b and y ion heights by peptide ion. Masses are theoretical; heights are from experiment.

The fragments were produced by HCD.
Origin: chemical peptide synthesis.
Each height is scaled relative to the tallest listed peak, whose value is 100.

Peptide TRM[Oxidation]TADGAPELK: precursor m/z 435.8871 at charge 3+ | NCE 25
> 147.113: 4 [y_1]
> 243.650: 31 [y_4²⁺]
> 253.623: 11 [b_4²⁺]
> 258.156: 3 [b_2]
> 260.197: 20 [y_2]
> 289.142: 10 [b_5²⁺]
> 346.655: 8 [b_6²⁺]
> 375.166: 6 [b_7²⁺]
> 389.239: 3 [y_3]
> 405.191: 7 [b_3]
> 410.685: 3 [b_8²⁺]
> 486.292: 100 [y_4]
> 506.239: 30 [b_4]
> 557.329: 5 [y_5]
> 577.276: 11 [b_5]
> 614.351: 29 [y_6]
> 692.303: 5 [b_6]
> 729.378: 57 [y_7]
> 749.325: 17 [b_7]
> 800.415: 2 [y_8]
> 820.362: 5 [b_8]

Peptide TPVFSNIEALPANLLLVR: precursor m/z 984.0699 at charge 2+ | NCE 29
> 175.119: 10 [y_1]
> 199.108: 17 [b_2]
> 274.187: 3 [y_2]
> 298.176: 32 [b_3]
> 387.271: 5 [y_3]
> 445.245: 15 [b_4]
> 500.355: 5 [y_4]
> 532.277: 7 [b_5]
> 646.320: 11 [b_6]
> 759.404: 16 [b_7]
> 888.446: 5 [b_8]
> 895.572: 100 [y_8]
> 959.483: 5 [b_9]
> 1008.656: 29 [y_9]
> 1072.567: 6 [b_10]
> 1079.693: 37 [y_10]
> 1208.736: 74 [y_11]
> 1321.820: 37 [y_12]
> 1435.863: 27 [y_13]
> 1522.895: 34 [y_14]
> 1669.964: 21 [y_15]
> 1769.032: 8 [y_16]

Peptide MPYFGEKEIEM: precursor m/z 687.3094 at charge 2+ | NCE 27
> 150.058: 32 [y_1]
> 229.101: 19 [b_2]
> 279.101: 19 [y_2]
> 392.164: 45 [b_3]
> 491.721: 8 [b_8²⁺]
> 539.232: 17 [b_4]
> 548.263: 13 [b_9²⁺]
> 573.263: 6 [y_9²⁺]
> 596.254: 3 [b_5]
> 612.784: 41 [b_10²⁺]
> 621.789: 100 [y_10²⁺]
> 649.323: 9 [y_5]
> 725.296: 12 [b_6]
> 778.365: 5 [y_6]
> 835.387: 48 [y_7]
> 853.391: 8 [b_7]
> 982.434: 70 [b_8]
> 1095.518: 41 [b_9]
> 1145.518: 40 [y_9]
> 1224.561: 19 [b_10]
> 1242.571: 24 [y_10]

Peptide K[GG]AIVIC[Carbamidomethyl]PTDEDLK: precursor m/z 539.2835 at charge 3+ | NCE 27
> 147.113: 3 [y_1]
> 260.197: 12 [y_2]
> 314.182: 3 [b_2]
> 320.213: 4 [b_5²⁺]
> 375.224: 2 [y_3]
> 400.228: 2 [b_6²⁺]
> 409.201: 23 [y_7²⁺]
> 427.266: 10 [b_3]
> 489.216: 10 [y_8²⁺]
> 504.266: 4 [y_4]
> 526.335: 41 [b_4]
> 619.293: 8 [y_5]
> 639.419: 72 [b_5]
> 720.341: 9 [y_6]
> 817.394: 100 [y_7]
> 977.424: 8 [y_8]

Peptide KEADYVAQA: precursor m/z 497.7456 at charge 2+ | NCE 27
> 218.114: 23 [y_2]
> 258.145: 2 [b_2]
> 289.151: 10 [y_3]
> 329.182: 4 [b_3]
> 353.674: 11 [b_6²⁺]
> 389.193: 15 [b_7²⁺]
> 444.209: 7 [b_4]
> 607.272: 35 [b_5]
> 666.309: 3 [y_6]
> 706.341: 100 [b_6]
> 777.378: 70 [b_7]
> 905.436: 9 [b_8]

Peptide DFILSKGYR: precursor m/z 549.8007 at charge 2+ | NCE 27
> 175.119: 4 [y_1]
> 263.103: 71 [b_2]
> 362.211: 18 [y_6²⁺]
> 376.187: 46 [b_3]
> 395.204: 21 [y_3]
> 418.753: 54 [y_7²⁺]
> 489.271: 7 [b_4]
> 492.287: 36 [y_8²⁺]
> 523.299: 18 [y_4]
> 610.331: 79 [y_5]
> 723.415: 100 [y_6]
> 836.499: 29 [y_7]